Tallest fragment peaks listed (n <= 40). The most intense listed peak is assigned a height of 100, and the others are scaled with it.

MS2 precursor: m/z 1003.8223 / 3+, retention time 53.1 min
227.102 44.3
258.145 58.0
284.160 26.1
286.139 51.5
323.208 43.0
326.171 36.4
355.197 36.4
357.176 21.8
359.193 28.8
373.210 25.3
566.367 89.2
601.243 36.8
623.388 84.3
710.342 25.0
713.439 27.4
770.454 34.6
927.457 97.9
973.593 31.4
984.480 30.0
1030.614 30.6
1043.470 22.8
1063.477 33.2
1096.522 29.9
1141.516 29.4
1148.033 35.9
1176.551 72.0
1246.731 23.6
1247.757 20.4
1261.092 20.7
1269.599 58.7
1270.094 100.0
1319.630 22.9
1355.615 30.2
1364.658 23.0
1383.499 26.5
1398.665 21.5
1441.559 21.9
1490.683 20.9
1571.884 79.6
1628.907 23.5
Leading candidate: ITSAVWGPLGEC[Carbamidomethyl]IIAGHESGELNQYSAK with a sodium ion in place of a proton (+21.982 Da); the site is not settled
ID confidence: 0.40
Other contenders: something else (prob. 0.60)
Neutral mass: 3008.445 Da
Explained peaks:
227.102 44.3 = n/a
258.145 58.0 = int SAV
284.160 26.1 = b3-18
286.139 51.5 = n/a
323.208 43.0 = n/a
326.171 36.4 = n/a
355.197 36.4 = b4-18
357.176 21.8 = int ELN
359.193 28.8 = int TSAV
373.210 25.3 = b4
566.367 89.2 = n/a
601.243 36.8 = n/a
623.388 84.3 = n/a
710.342 25.0 = y6
713.439 27.4 = n/a
770.454 34.6 = n/a
927.457 97.9 = n/a
973.593 31.4 = n/a
984.480 30.0 = n/a
1030.614 30.6 = n/a
1043.470 22.8 = n/a
1063.477 33.2 = n/a
1096.522 29.9 = y10
1141.516 29.4 = n/a
1148.033 35.9 = y21^2
1176.551 72.0 = y22^2
1246.731 23.6 = n/a
1247.757 20.4 = n/a
1261.092 20.7 = y23-17^2
1269.599 58.7 = y23^2
1270.094 100.0 = y23^2 M+1
1319.630 22.9 = n/a
1355.615 30.2 = n/a
1364.658 23.0 = n/a
1383.499 26.5 = n/a
1398.665 21.5 = n/a
1441.559 21.9 = n/a
1490.683 20.9 = y14
1571.884 79.6 = n/a
1628.907 23.5 = n/a

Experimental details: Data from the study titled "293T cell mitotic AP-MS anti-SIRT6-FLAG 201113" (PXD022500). Sampled organism(s): Homo sapiens. Sample conditions: strain: HEK293T; material: cells; treatment: paclitaxel (mitotic arrest); time: mitosis; medium: DMEM with 10% fetal bovine serum; extract: anti-FLAG immunoprecipitation, in-gel digest. Proteins were subjected to digestion with trypsin. The instrument was Q Exactive HF, and the fragmentation method was HCD.